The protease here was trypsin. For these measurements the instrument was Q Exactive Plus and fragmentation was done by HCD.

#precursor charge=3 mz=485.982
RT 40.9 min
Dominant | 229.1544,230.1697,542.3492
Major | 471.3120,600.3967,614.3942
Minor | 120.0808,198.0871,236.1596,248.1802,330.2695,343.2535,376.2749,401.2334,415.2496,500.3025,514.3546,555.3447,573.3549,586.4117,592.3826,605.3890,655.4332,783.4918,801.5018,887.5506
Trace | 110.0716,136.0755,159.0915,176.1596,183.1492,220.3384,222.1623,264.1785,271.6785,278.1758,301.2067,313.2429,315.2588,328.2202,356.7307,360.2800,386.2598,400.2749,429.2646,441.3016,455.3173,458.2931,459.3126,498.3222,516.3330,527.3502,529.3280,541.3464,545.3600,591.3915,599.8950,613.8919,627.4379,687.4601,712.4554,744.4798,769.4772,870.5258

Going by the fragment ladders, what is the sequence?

The neutral mass is 1454.924 Da for the 3+ precursor at m/z 485.982.

Take water plus a proton (19.018) as the start and read the y series from the C-terminus:
y2 229.1544: +210.1366 = a gap that may be L/I + P (this step gives no order)
y3 586.4117: +357.2573 = K(+229.16)
y4 687.4601: +101.0484 = T
y5 744.4798: +57.0197 = G
y6 801.5018: +57.0220 = G
From the end of the y ladder to the whole peptide (MH+): 654.43 = an unread stretch

b series, reading in from the N-terminus, initial value a proton (1.007):
b1 343.2535: +342.2462 = L/I with the terminal +229.16
b2 471.3120: +128.0585 = Q
b3 542.3492: +71.0372 = A
b4 655.4332: +113.0840 = L/I
b5 712.4554: +57.0222 = G
b6 769.4772: +57.0218 = G
b7 870.5258: +101.0486 = T
Spacing between the final b ion and MH+ minus water: 567.40 = an unread stretch

Sequence with mass gaps: [+229.1629]-LQALGGTK[+229.1629][210.1366 Da]. L stands for leucine or isoleucine, which have the same mass.

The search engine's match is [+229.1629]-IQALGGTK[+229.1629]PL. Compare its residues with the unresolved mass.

- PL: calculated 210.137, observed 210.1366
Its calculated mass is 1454.923 Da, and the precursor gives 1454.924.

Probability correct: 0.99
Fragment annotation:
229.1544: y2
542.3492: b3
230.1697: intact tag
614.3942: b8++
471.3120: b2
605.3890: b8-H2O++
573.3549: internal-GGTK[+229.1629]
655.4332: b4
801.5018: y6
343.2535: b1
514.3546: a3
783.4918: y6-H2O
586.4117: y3
712.4554: b5
516.3330: internal-GTK[+229.1629]
498.3222: internal-GTK[+229.1629]-H2O
315.2588: a1
769.4772: b6
459.3126: internal-TK[+229.1629]
441.3016: internal-TK[+229.1629]-H2O
744.4798: y5
455.3173: internal-K[+229.1629]P
870.5258: b7
627.4379: a4
687.4601: y4